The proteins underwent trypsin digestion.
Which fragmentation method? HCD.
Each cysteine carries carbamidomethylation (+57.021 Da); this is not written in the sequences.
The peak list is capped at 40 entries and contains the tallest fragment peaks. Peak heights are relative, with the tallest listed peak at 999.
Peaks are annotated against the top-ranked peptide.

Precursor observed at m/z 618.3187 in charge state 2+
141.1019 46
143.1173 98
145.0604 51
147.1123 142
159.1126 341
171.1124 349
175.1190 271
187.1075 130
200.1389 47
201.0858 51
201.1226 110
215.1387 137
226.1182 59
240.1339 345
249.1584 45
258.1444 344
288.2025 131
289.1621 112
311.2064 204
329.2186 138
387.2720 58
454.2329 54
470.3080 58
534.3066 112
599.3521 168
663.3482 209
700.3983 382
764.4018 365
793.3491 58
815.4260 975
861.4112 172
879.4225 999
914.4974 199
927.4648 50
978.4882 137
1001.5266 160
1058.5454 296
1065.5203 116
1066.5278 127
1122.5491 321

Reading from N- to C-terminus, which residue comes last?
R, arginine.

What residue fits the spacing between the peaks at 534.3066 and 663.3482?
A gap of 129.0416 fits glutamate (E), residue mass 129.0426.

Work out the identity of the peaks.
y7 at 879.4225; y7-CH4SO at 815.4260; y6-CH4SO at 700.3983; y6 at 764.4018; b2 at 171.1124; b3-H2O at 240.1339; b3 at 258.1444; int. SV-CO at 159.1126; y10 at 1122.5491; y10-CH4SO at 1058.5454; y1 at 175.1190; y5 at 663.3482; y8-CH4SO at 914.4974; y7-H2O at 861.4112; y5-CH4SO at 599.3521; y9-CH4SO at 1001.5266; y8 at 978.4882; y2 at 288.2025; int. SV at 187.1075; y9 13C at 1066.5278; y9 at 1065.5203; y4 at 534.3066; a2 at 143.1173; y3 at 387.2720; y4-CH4SO at 470.3080; b5-H2O at 454.2329; int. GS at 145.0604

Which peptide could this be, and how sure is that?
LGSVDTEM(ox)VIR, near certain, 99%

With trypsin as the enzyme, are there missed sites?
Missed cleavages: none.

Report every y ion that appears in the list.
y1, y2, y3, y4, y5, y6, y7, y8, y9 and y10.

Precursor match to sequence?
Referenced to the computed m/z of 618.3186, the error is +0.1 ppm.